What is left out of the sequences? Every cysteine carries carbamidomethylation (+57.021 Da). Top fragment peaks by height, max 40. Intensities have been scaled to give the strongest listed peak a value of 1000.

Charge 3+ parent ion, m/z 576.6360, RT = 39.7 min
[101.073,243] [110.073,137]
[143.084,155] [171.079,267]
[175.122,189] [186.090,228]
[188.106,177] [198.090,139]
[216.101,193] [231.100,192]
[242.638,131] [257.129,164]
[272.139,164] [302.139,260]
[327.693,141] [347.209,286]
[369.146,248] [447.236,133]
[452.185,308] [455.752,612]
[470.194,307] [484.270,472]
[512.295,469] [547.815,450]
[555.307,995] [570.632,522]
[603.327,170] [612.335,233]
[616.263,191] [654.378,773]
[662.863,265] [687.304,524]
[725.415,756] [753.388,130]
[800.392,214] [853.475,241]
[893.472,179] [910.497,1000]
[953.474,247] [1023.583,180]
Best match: QSSTTEAIGQAVAHTAR (99%)
Mods: none | Elemental formula: C70H118N24O27 | Calculated monoisotopic mass: 1726.8598 Da | Error: +15.2 ppm | Backbone bonds with an ion: 13 of 16 | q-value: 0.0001 | Protein: Pyruvate kinase (pyk, A0A1D2LXA8) | Protein's organism: Brochothrix thermosphacta | Stretches of unproven order: Q1-S2, S3-T4, T15-A16
Peak labels:
175.122 → y1
347.209 → y3
484.270 → y4
242.638 → y4²⁺
555.307 → y5
654.378 → y6
327.693 → y6²⁺
725.415 → y7
853.475 → y8
910.497 → y9
455.752 → y9²⁺
1023.583 → y10
512.295 → y10²⁺
547.815 → y11²⁺
612.335 → y12²⁺
662.863 → y13²⁺
216.101 → b2
893.472 → y9-NH3
447.236 → y9-NH3²⁺
603.327 → y12-H2O²⁺
198.090 → b2-H2O
616.263 → b6-H2O
687.304 → b7-H2O
800.392 → b8-H2O
101.073 → a1
188.106 → a2
570.632 → prec-H2O³⁺
186.090 → internal GQ
231.100 → internal TE
257.129 → internal GQA
302.139 → internal TEA
110.073 → Imm-H

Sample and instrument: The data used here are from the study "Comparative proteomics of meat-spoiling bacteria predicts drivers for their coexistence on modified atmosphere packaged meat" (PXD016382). Digestion was done with trypsin. The peptide ions were fragmented by HCD; the mass spectrometer was Q Exactive HF-X.